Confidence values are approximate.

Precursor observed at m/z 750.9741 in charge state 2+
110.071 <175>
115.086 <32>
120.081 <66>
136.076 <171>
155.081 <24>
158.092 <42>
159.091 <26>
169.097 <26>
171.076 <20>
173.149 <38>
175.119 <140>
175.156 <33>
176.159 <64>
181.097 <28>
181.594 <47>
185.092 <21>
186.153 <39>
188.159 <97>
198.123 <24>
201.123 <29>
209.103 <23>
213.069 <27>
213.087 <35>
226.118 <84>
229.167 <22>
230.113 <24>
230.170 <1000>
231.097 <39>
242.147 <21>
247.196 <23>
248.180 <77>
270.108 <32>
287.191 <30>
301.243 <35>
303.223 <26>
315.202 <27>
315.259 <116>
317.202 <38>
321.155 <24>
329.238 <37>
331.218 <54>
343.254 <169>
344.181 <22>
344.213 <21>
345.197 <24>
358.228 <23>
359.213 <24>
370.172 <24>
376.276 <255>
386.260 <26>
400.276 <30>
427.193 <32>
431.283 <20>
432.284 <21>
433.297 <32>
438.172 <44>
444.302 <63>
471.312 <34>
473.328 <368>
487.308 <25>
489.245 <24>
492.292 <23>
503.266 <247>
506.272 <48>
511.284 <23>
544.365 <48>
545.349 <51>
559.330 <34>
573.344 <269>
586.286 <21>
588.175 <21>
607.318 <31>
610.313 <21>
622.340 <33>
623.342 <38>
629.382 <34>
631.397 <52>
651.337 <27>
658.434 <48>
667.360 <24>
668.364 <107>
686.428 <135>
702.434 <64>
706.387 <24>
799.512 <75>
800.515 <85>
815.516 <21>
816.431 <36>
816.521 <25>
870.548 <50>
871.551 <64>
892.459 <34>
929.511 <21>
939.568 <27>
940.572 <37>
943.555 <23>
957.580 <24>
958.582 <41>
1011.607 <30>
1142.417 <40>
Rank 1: [TMT6plex]-LTEIIASAPK[TMT6plex]
Reliability: 0.99
Other contenders: none
Mods: a TMT 6/10/11-plex tag on the N-terminus and a TMT 6/10/11-plex tag on K10; Elemental formula: C63[13C]8H123N13[15N]2O19; Theoretical neutral mass: 1499.9329 Da; Backbone bonds with an ion: 9 of 9; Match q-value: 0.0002; Source protein: Ribosome quality control complex subunit NEMF (NEMF, A0A4X1SHJ1); Position in protein: 170-179; Protein's organism: Sus scrofa; Observed mass: 1499.934 Da; Residues whose order the peaks leave open: none
Ions assigned:
230.113: internal-ASA
230.170: tag ion
315.259: a1
343.254: b1
344.181: internal-TEI
376.276: y1
444.302: b2
473.328: y2
544.365: y3
545.349: a3
573.344: b3
631.397: y4
658.434: a4
686.428: b4
702.434: y5
799.512: b5
815.516: y6
870.548: b6
939.568: b7-H2O
957.580: b7

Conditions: Derived from Sus scrofa domesticus. Conditions of this sample: material: lung tissue; tmt mix: control and hydrogen sulfide inhalation lung samples; fraction: fraction 4. For digestion, trypsin was used. Spectra were acquired by HCD fragmentation; the instrument was Orbitrap Fusion Lumos.